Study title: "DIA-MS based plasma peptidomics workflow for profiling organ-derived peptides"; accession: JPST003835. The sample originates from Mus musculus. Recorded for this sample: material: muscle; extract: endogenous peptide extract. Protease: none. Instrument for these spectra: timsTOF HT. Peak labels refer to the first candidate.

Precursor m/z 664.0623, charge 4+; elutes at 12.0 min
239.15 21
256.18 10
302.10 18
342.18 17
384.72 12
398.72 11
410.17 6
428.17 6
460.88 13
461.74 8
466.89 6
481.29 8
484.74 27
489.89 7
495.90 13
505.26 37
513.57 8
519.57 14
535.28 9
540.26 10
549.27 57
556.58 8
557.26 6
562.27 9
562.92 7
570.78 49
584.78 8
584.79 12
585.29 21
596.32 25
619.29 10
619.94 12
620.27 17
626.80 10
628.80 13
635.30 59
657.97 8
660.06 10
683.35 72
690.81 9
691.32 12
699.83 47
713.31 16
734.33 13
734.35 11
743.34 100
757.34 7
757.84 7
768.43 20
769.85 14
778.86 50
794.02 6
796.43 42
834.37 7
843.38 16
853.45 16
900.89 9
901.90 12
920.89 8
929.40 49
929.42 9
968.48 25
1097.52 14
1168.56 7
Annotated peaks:
- b(2)-NH3, 239.15
- b(2), 256.18
- int(GDE), 302.10
- b(6)++, 342.18
- b(7)++, 398.72
- y(8)++, 461.74
- y(12)+++, 466.89
- b(4), 481.29
- b(9)++, 484.74
- y(13)+++, 495.90
- y(9)++, 505.26
- y(14)+++, 519.57
- b(10)-H2O++, 540.26
- b(10)++, 549.27
- y(10)-NH3++, 562.27
- y(10)++, 570.78
- b(11)++, 584.78
- b(5), 596.32
- b(12)-H2O++, 619.29
- y(17)+++, 619.94
- y(17)+++ isotope, 620.27
- y(11)-NH3++, 626.80
- y(11)++, 635.30
- b(6), 683.35
- y(12)-H2O++, 690.81
- y(12)-NH3++, 691.32
- y(12)++, 699.83
- y(13)-H2O++, 734.33
- y(13)++, 743.34
- b(14)++, 757.34
- b(14)++ isotope, 757.84
- a(7), 768.43
- y(14)-H2O++, 769.85
- y(14)++, 778.86
- b(7), 796.43
- y(15)-H2O++, 834.37
- y(15)++, 843.38
- b(8), 853.45
- y(16)++, 900.89
- y(17)-NH3++, 920.89
- y(17)++, 929.40
- b(9), 968.48
- b(10), 1097.52
- b(11), 1168.56
Rank 1: VRPQDSIGDEASEEMSSSSSSRRR (99%)
Modifications: none
Molecular formula: C102H173N37O44S
Explained intensity: 83%
Cleavages seen: 14 of 23
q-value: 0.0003
Protein: Seminal vesicle secretory protein 4 (Svs4, P18419)
Stretches of unproven order: V1-R2, P3-Q4, S17-R24